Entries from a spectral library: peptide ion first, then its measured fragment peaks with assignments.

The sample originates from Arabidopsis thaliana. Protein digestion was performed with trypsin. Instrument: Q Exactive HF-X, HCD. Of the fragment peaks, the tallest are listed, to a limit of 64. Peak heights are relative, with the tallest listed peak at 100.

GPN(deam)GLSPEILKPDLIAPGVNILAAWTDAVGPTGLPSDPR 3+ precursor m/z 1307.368
129.102:2
155.081:3 (b2+)
159.091:1 (imm(W))
175.119:7 (y1+)
213.087:2 (int(PN(deam)))
226.154:1 (int(KP))
227.102:2 (int(PE))
228.134:2 (int(NI))
254.150:3 (int(PGV))
255.144:2 (y2-NH3+)
270.108:3 (b3+)
272.171:100 (y2+)
326.170:4 (int(PDL))
340.188:3 (int(PEI))
341.220:2 (int(NIL))
368.192:9 (int(PGVN))
394.208:1
396.150:2
411.261:1
412.209:2
422.203:2 (b5-H2O+)
439.248:2
440.211:2 (b5+)
453.278:4
464.250:2
481.278:8 (int(PGVNI))
482.287:2
499.249:1 (a6+)
509.234:3 (b6-H2O+)
510.298:3
527.244:4 (b6+)
552.314:2
566.366:1
567.352:3
571.283:18 (y5+)
577.337:1
594.361:4 (int(PGVNIL))
638.388:4
648.372:2
665.398:4
719.409:1
725.345:2
736.438:3
741.390:2 (y7+)
751.477:1
866.425:2 (b9+)
922.501:1
939.489:9 (y9+)
979.508:3 (b10+)
992.543:1 (b20++)
996.510:20 (y10+)
1019.616:1
1049.081:1 (b21++)
1090.649:2
1095.579:4 (y11+)
1107.609:2 (b11+)
1166.614:3 (y12+)
1281.646:3 (y13+)
1382.693:4 (y14+)
1545.854:2 (b15+)
1568.769:2 (y15+)
1616.889:4 (b16+)
1639.802:2 (y16+)
1710.840:1 (y17+)
Confidence in the match: 98%

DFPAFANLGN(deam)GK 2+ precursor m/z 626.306
101.071:21
102.055:8
110.072:25
120.081:70 (imm(F))
129.103:30 (y1-H2O+)
130.065:10
130.087:9 (y1-NH3+)
136.076:17
141.102:70 (int(PA-CO))
147.113:15 (y1+)
159.092:12
169.097:78 (int(PA))
173.128:6
175.087:12
175.119:17
185.165:10
186.088:9 (int(AN))
186.124:7 (y2-H2O+)
204.134:43 (y2+)
213.087:8
217.098:7
228.135:10 (int(NL))
234.146:8
235.108:100 (a2+)
240.135:6
244.166:9
263.103:16 (b2+)
293.669:9
316.166:21 (int(FPA))
319.162:21 (y3+)
321.174:6
333.156:8 (int(FAN))
338.183:7
339.166:21
348.693:5
358.173:6 (y4-H2O+)
360.156:10 (b3+)
376.183:33 (y4+)
387.203:8 (int(PAFA))
451.270:6
452.254:8
455.271:5
484.217:7
489.272:23 (y5+)
495.257:29 (y10++)
501.247:6 (int(PAFAN))
521.294:5
526.274:8
550.339:6
569.314:6
586.334:50
603.310:19 (y6+)
614.331:7 (int(PAFANL))
674.348:26 (y7+)
679.376:5
697.363:11
714.390:12
786.378:7
813.460:8
821.417:42 (y8+)
880.456:10
892.454:28 (y9+)
951.491:14
989.505:13 (y10+)
Confidence in the match: 99%